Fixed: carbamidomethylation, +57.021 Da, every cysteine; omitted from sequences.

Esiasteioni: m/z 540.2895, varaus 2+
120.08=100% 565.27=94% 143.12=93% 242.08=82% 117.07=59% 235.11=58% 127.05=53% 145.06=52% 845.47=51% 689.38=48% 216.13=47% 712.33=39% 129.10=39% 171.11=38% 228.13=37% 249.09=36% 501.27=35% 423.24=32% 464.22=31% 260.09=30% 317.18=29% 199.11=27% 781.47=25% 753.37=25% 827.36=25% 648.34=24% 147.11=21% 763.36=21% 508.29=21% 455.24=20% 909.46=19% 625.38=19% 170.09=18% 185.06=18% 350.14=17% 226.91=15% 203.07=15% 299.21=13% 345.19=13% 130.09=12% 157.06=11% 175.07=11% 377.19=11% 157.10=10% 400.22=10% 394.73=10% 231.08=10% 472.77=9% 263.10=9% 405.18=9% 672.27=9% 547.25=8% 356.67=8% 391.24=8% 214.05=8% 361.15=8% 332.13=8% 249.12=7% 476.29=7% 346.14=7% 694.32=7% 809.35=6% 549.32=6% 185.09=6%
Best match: AVGVGM[+15.9949]VM[+15.9949]RK
Assignment confidence: firm
Alternative assignments: none
Molecular formula: C44H82N14O13S2; Calculated mass: 1078.5627 Da; Precursor error: +1.6 ppm; Matched intensity: 29%; Bonds covered: 5 of 9; Precursor neutral mass: 1078.564 Da; Order not shown by the fragments: A1-V2, G5-M6, V7-R9
Fragment assignments: 147.11 [y1], 549.32 [y4], 753.37 [y6], 377.19 [y6++], 909.46 [y8], 455.24 [y8++], 171.11 [b2], 228.13 [b3], 129.10 [y1-H2O], 130.09 [y1-NH3], 689.38 [y6-CH4SO], 345.19 [y6-CH4SO++], 845.47 [y8-CH4SO], 423.24 [y8-CH4SO++], 143.12 [a2], 508.29 [parent-CH4SO++]

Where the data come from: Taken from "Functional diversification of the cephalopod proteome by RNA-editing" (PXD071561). The sample was taken from Doryteuthis pealeii. Enzyme used for proteolysis: trypsin. Fragment spectra were generated by HCD and measured on Orbitrap Exploris 480.